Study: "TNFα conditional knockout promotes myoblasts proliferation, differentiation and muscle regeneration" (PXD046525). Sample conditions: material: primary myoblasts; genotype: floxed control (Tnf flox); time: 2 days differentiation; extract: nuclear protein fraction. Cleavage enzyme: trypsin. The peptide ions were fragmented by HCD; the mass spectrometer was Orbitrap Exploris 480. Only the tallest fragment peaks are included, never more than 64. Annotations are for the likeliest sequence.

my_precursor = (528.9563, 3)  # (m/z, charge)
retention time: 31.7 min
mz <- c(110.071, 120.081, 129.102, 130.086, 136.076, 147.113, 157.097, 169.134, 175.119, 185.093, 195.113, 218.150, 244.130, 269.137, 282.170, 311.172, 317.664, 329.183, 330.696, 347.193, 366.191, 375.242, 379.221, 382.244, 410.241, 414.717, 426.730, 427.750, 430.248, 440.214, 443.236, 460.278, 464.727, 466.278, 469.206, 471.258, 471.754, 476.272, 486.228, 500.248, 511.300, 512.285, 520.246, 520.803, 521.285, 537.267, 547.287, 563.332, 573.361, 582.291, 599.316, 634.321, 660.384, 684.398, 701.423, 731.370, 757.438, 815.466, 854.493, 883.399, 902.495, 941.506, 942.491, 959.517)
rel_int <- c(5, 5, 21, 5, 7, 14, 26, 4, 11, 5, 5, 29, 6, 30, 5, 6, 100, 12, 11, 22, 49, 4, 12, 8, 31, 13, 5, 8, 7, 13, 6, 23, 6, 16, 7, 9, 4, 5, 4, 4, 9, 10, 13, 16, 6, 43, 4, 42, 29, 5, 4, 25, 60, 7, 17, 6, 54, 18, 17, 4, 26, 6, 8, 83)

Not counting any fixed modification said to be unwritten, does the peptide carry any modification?
No modifications to list.

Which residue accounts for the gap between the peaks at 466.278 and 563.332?
Gap: 97.054 | Match: proline (P) | Residue mass: 97.053

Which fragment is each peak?
- y1 +R, 175.12
- y4 +PPP, 466.28
- y5 +P, 563.33
- y5^2+, 282.17
- y6 +P, 660.38
- y6^2+, 330.70
- y7 +P, 757.44
- y7^2+, 379.22
- y8 +P, 854.49
- y8^2+, 427.75
- y9^2+ +P, 476.27
- b2 +SP, 185.09
- b5 +SPA, 440.21
- b6 +P, 537.27
- b7 +P, 634.32
- b8 +P, 731.37
- a2, 157.10
- a3, 244.13
- int. PSPAPP, 547.29

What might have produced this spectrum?
SPSPAPPPPPPPPPPR, near certain, 98%

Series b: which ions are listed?
b2, b5, b6, b7 and b8.

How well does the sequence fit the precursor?
Calc. m/z 528.9559, error +0.7 ppm.

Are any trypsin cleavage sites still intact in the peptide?
None.